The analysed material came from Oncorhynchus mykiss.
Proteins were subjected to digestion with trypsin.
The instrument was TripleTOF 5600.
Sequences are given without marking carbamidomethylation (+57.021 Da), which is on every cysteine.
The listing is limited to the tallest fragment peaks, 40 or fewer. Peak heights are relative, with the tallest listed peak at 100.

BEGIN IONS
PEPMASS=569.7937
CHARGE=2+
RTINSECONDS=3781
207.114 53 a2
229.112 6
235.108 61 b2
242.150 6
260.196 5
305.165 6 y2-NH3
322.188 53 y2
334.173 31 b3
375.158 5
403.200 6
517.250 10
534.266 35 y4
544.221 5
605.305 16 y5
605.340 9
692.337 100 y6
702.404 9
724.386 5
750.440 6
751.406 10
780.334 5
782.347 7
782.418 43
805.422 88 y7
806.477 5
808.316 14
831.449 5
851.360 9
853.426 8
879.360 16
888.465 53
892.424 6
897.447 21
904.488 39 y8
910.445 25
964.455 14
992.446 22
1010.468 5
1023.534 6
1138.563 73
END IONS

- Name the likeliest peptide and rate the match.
  SFVLSAPDFR (0.90)

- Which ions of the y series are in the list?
  y2, y4, y5, y6, y7 and y8.